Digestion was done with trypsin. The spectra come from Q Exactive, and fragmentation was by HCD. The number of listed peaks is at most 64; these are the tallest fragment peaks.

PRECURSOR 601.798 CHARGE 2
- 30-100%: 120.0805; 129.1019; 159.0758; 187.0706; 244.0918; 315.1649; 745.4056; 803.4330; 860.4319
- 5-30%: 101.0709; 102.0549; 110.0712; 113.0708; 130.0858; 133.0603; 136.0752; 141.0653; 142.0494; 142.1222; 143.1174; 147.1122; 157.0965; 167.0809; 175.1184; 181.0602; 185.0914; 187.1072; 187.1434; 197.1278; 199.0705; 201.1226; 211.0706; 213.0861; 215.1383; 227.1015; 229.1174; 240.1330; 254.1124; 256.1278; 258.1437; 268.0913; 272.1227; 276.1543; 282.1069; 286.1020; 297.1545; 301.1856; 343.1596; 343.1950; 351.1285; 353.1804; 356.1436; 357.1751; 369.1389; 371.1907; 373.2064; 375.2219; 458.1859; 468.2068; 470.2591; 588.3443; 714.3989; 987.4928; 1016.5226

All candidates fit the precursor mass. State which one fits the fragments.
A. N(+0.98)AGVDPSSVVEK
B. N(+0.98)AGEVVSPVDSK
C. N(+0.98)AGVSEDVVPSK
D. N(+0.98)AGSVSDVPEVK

Candidate A. Ion types: b and y; matched: 11 for A, 4 for B, 6 for C and 5 for D.

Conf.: 0.98
Assignments: immonium E at 102.05, y1-H2O at 129.10, y1-NH3 at 130.09, y1 at 147.11, a2 at 159.08, b2 at 187.07, b3 at 244.09, y2-H2O at 258.14, int. GVD at 272.12, y2 at 276.15, a4 at 315.16, b4 at 343.16, int. PSSV at 371.19, y7^2+ at 373.21, y3 at 375.22, b5 at 458.19, int. PSSVV at 470.26, y7 at 745.41, y8 at 860.43, y10 at 1016.52